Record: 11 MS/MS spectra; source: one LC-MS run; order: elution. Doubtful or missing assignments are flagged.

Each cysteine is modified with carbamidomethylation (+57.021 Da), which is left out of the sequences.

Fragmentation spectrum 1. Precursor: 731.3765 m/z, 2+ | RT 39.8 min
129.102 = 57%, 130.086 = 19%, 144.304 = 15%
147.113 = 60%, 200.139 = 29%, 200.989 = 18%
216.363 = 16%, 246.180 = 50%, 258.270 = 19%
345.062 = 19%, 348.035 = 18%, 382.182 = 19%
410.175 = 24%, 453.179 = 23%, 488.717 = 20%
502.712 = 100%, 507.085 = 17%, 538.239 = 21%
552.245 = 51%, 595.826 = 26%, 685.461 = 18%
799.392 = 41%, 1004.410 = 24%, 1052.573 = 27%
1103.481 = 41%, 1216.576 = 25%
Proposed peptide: ASNHGAHDDVVLVK
Estimated confidence: firm, 99%
Modified residues: none | Explained intensity: 68% | Measured neutral mass: 1460.738 Da
Labelled peaks:
b10^2: 502.712
y1: 147.113
y1-H2O: 129.102
b11^2: 552.245
y2: 246.180
b11: 1103.481
y10: 1052.573
b12: 1216.576
b10: 1004.410
b4: 410.175
b9^2: 453.179
b6: 538.239
a4: 382.182
y1-NH3: 130.086

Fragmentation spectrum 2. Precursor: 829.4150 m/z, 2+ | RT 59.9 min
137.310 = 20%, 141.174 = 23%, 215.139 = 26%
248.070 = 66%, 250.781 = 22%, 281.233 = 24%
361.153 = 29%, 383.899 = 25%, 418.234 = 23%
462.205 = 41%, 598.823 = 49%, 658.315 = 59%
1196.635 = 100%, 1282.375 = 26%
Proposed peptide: SCLTPVDVKPNDANK
Estimated confidence: good, 90%
Modified residues: only the fixed ones | Explained intensity: 70% | Measured neutral mass: 1656.815 Da
Labelled peaks:
y11: 1196.635
b2: 248.070
b6: 658.315
y11^2: 598.823
b4: 462.205
b3: 361.153
LT internal: 215.139

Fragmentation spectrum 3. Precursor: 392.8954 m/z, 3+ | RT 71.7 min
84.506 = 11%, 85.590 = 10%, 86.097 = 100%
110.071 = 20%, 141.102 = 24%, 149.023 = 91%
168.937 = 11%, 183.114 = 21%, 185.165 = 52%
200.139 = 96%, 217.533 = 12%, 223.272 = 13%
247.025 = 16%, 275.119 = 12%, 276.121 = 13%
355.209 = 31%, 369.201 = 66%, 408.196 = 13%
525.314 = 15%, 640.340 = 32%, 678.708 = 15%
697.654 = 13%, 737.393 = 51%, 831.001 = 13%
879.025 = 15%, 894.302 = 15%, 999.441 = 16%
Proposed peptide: NIVIPDAVHAK
Estimated confidence: good, 90%
Modified residues: none | Explained intensity: 51% | Measured neutral mass: 1175.664 Da
Labelled peaks:
imm(L/I): 86.097
a2: 200.139
y7^2: 369.201
y7: 737.393
y6: 640.340
y3: 355.209
imm(H): 110.071
y5: 525.314

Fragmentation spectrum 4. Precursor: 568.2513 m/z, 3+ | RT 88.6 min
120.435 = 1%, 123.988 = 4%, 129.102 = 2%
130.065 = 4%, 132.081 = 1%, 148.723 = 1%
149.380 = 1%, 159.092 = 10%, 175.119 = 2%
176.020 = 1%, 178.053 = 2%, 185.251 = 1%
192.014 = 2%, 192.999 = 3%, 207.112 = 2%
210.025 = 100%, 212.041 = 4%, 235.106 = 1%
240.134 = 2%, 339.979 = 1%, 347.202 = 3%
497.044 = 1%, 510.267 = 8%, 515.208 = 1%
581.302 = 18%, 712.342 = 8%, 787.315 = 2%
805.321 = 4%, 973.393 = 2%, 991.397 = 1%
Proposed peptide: EKESESDWMAYTAR
Estimated confidence: good, 90%
Modified residues: none | Explained intensity: 30% | Measured neutral mass: 1701.732 Da
Labelled peaks:
y5: 581.302
imm(W): 159.092
y4: 510.267
y6: 712.342
b7: 805.321
y3: 347.202
b7-H2O: 787.315
y1: 175.119
b8-H2O: 973.393
b2-H2O: 240.134
b8: 991.397

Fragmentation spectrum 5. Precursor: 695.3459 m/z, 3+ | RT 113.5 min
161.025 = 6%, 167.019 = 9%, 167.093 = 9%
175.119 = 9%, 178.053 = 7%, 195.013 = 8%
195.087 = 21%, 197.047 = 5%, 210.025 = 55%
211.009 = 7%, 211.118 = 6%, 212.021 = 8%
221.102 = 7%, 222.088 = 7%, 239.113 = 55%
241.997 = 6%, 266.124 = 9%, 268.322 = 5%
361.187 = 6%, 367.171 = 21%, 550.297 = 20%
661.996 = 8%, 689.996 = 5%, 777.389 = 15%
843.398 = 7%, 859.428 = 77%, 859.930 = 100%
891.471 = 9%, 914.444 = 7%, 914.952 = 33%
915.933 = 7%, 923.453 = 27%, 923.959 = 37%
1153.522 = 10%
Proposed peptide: THQPTRPLPDFEDVFER
Estimated confidence: good, 90%
Modified residues: none | Explained intensity: 68% | Measured neutral mass: 2083.016 Da
Labelled peaks:
y14^2 iso1: 859.930
y14^2: 859.428
b2: 239.113
y15^2 iso1: 923.959
y15-NH3^2: 914.952
y15^2: 923.453
b3: 367.171
y4: 550.297
y9: 1153.522
y1: 175.119
HQ internal: 266.124
b2-H2O: 221.102
y15-H2O^2: 914.444
b6^2: 361.187
a2: 211.118

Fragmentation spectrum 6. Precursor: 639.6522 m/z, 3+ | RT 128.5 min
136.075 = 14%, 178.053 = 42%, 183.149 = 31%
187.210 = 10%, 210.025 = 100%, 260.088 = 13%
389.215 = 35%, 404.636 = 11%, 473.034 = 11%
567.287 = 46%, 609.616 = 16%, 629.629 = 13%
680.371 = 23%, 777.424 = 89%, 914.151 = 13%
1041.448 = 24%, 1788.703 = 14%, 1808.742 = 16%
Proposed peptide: YGPSYITSGDVPLSTFGR
Estimated confidence: tentative, 60%
Measured neutral mass: 1915.935 Da
Labelled peaks:
y7: 777.424
y5: 567.287
y7^2: 389.215
b10: 1041.448
y6: 680.371
imm(Y): 136.075
SGD internal: 260.088

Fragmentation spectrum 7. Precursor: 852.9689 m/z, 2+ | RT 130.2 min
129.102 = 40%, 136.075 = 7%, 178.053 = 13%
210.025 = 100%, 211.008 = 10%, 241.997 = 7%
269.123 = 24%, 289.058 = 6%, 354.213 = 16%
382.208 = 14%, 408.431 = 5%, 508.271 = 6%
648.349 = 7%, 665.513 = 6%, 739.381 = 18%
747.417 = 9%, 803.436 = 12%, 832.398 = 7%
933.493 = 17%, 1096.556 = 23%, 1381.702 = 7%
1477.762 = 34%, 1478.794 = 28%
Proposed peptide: VKPGNIYWVCLLSR
Estimated confidence: good, 90%
Modified residues: only the fixed ones | Explained intensity: 40% | Protein: Putative ribosomal protein L14 (C3747_29g205, A0A2V2WSA9) | Measured neutral mass: 1703.923 Da
Labelled peaks:
y12: 1477.762
PGN internal: 269.123
y8: 1096.556
y12^2: 739.381
y7: 933.493
PGNI internal: 382.208
y13^2: 803.436
y6: 747.417
y5: 648.349
imm(Y): 136.075

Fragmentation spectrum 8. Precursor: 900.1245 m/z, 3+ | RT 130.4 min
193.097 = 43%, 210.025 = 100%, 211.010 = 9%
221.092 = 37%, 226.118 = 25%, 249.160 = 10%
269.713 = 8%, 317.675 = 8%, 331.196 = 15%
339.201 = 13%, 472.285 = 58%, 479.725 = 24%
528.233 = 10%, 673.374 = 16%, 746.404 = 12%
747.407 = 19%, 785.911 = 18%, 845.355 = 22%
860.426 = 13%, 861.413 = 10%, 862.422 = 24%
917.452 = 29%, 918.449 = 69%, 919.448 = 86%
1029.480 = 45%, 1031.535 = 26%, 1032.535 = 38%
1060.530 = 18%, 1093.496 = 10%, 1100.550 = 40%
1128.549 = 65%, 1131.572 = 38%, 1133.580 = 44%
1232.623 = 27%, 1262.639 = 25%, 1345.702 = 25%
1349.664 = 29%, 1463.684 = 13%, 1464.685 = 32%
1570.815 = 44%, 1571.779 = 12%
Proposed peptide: RVEEGCNLAVPQLTAEEVQLMSPK
Estimated confidence: good, 90%
Modified residues: only the fixed ones | Explained intensity: 35% | Measured neutral mass: 2697.352 Da
Labelled peaks:
b10: 1128.549
b9: 1029.480
y14: 1570.815
a10: 1100.550
y10: 1131.572
y11: 1232.623
y12: 1345.702
y23-H2O^2: 1262.639
b8^2: 479.725
b7: 845.355
y14^2: 785.911
y9: 1060.530
y3: 331.196
PQL internal: 339.201

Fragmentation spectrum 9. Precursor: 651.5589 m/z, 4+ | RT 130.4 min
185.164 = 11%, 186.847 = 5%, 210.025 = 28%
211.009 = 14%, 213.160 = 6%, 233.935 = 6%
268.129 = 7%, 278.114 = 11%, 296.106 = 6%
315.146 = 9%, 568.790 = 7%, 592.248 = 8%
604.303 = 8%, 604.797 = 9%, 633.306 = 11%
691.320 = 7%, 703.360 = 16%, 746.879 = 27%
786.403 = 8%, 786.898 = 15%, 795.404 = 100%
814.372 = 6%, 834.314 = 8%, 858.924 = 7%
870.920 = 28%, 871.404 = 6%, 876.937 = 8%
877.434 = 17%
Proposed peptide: YNWQVCYPSTPANYFHMLRR
Estimated confidence: good, 90%
Modified residues: only the fixed ones | Explained intensity: 63% | Measured neutral mass: 2602.206 Da
Labelled peaks:
y13^2: 795.404
y12^2: 746.879
y14^2 iso1: 877.434
y11^2: 703.360
y13-NH3^2: 786.898
b2: 278.114
WQ internal: 315.146
y13-H2O^2: 786.403
y9^2: 604.303
y14^2: 876.937
b6-NH3: 834.314
b4: 592.248
b5: 691.320
y8^2: 568.790

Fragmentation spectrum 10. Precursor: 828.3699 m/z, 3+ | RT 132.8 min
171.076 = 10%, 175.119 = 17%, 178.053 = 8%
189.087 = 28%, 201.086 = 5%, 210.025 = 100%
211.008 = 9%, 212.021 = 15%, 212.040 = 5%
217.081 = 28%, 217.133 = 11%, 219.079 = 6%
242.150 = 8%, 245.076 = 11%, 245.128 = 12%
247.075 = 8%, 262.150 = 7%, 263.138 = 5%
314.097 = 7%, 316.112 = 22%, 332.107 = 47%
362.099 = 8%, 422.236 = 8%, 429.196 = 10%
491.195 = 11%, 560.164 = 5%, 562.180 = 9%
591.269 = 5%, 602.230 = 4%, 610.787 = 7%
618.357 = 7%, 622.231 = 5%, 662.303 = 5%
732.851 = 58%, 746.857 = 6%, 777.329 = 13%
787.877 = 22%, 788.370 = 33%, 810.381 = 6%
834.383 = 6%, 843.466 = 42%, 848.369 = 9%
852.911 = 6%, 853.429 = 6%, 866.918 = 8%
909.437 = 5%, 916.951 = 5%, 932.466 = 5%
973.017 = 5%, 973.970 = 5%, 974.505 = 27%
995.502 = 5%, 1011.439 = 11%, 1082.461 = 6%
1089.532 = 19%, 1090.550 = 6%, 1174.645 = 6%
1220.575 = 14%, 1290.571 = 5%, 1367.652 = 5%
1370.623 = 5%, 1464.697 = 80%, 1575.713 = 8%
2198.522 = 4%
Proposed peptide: SEDMDEALQPFMDMPQSLKDR
Estimated confidence: firm, 99%
Modified residues: none | Explained intensity: 66% | Protein: Chromosome passenger complex (CPC) protein INCENP N terminal (ECC02_001288, A0A7J6YFJ7) | Measured neutral mass: 2482.088 Da
Labelled peaks:
y12: 1464.697
y12^2: 732.851
b3: 332.107
y7: 843.466
y13-NH3^2: 788.370
b2: 217.081
a2: 189.087
y8: 974.505
DEA internal: 316.112
y13-H2O^2: 787.877
y9: 1089.532
y1: 175.119
y10: 1220.575
PF internal: 245.128
PFMD internal: 491.195
PF-CO internal: 217.133
ED internal: 245.076
DEAL internal: 429.196
DM internal: 247.075
y13-NH3: 1575.713
y7^2: 422.236
DMD internal: 362.099
LQ internal: 242.150
y10^2: 610.787
b3-H2O: 314.097
y5: 618.357
DM-CO internal: 219.079
y14^2: 853.429
PFMDM internal: 622.231
y11: 1367.652
b5-H2O: 560.164
EA internal: 201.086

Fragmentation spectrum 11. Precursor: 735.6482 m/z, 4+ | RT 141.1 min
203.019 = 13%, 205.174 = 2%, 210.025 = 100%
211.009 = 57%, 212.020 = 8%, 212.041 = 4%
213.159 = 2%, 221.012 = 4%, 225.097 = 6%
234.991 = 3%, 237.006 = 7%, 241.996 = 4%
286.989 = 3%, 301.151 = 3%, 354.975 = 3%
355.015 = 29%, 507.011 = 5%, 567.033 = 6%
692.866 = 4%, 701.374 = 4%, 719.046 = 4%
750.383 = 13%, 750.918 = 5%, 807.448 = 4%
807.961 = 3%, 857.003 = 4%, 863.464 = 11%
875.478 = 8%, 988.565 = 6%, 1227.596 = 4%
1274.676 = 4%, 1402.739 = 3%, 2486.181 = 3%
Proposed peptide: SHPTLVDIYSNVLVQDGLITEEAVKAK
Estimated confidence: good, 90%
Modified residues: none | Explained intensity: 20% | Measured neutral mass: 2938.564 Da
Labelled peaks:
b7: 750.383
b8: 863.464
y8: 875.478
y9: 988.565
b2: 225.097
y14^2: 750.918
y13^2: 701.374
y13-NH3^2: 692.866
b11: 1227.596
y16^2: 857.003
y15^2: 807.448

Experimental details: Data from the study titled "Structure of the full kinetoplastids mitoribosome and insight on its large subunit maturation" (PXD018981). The study's record names Leishmania tarentolae and Trypanosoma cruzi cruzi. Protein digestion was performed with trypsin. For these measurements the instrument was Q Exactive.